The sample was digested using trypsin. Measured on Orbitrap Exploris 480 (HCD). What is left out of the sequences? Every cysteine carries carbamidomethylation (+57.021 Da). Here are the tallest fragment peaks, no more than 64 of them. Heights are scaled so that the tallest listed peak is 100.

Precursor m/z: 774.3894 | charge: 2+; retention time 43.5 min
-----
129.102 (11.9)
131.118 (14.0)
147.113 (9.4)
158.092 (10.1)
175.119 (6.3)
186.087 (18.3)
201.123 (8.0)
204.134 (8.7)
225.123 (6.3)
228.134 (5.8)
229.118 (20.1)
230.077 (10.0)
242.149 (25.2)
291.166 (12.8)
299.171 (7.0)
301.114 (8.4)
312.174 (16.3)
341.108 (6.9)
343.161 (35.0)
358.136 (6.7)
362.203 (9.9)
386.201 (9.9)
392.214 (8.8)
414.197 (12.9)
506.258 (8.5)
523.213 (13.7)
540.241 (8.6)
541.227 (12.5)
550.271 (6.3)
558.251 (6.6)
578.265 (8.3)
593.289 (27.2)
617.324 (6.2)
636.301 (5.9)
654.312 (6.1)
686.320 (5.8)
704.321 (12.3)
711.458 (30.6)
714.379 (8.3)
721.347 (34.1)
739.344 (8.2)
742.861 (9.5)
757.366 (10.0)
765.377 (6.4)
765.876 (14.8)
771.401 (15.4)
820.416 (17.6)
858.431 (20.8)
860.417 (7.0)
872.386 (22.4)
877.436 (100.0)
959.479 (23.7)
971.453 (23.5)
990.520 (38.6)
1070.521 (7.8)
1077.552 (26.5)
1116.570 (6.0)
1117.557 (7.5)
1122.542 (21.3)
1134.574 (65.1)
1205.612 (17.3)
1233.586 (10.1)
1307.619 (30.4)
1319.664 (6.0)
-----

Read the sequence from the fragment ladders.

Precursor record: m/z 774.3894 | charge 2+ | neutral mass 1546.764 Da.

Reading from the C-terminal end, the y series starts at water plus a proton (19.018):
y1 147.113: +128.095 = K
y2 204.134: +57.021 = G
y3 291.166: +87.032 = S
y4 392.214: +101.048 = T
y5 506.258: +114.044 = N
y6 593.289: +87.031 = S
y7 721.347: +128.058 = Q
y8 820.416: +99.069 = V
y9 877.436: +57.020 = G
y10 990.520: +113.084 = L/I
y11 1077.552: +87.032 = S
y12 1134.574: +57.022 = G
y13 1205.612: +71.038 = A
y14 1319.664: +114.052 = N
Intact peptide (MH+) less the final y ion: 228.11 = maybe D + L/I, or E + V, or M + P; order not shown

Stepping through the b ions from the N-terminus, beginning from a proton (1.007):
b2 229.118: +228.111 = maybe D + L/I, or E + V, or M + P; order not shown
b3 343.161: +114.043 = N
b4 414.197: +71.036 = A
b6 558.251: +144.054 = maybe G + S; order not shown

Together the steps give (228.111 Da)NAGSLGVQSNTSGK, with each open stretch written as its mass. Each L may be isoleucine.

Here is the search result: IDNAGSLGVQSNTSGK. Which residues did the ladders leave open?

ID accounts for the 228.111 gap (calc. 228.111).
The peptide's calculated mass is 1546.759 Da.

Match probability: 0.99
Interpreted peaks: y1 +K (147.113); y2 +G (204.134); y3 +S (291.166); y4 +T (392.214); y5 +N (506.258); y6 +S (593.289); y7 +Q (721.347); y8 +V (820.416); y9 +G (877.436); y10 +L (990.520); y11 +S (1077.552); y12 +G (1134.574); y13 +A (1205.612); y14 +N (1319.664); b2 +ID (229.118); b3 +N (343.161); b4 +A (414.197); b6 +GS (558.251); y1-H2O (129.102); y7-NH3 (704.321); y9-NH3 (860.417); y12-H2O (1116.570); y12-NH3 (1117.557); b6-H2O (540.241); b6-NH3 (541.227); b7-NH3 (654.312); a2 (201.123); a4 (386.201); p-H2O 2+ (765.377); p-NH3 2+ (765.876); internal NA-CO (158.092); internal NA (186.087); internal VQ (228.134); internal DN (230.077); internal DNA (301.114); internal DNAG (358.136)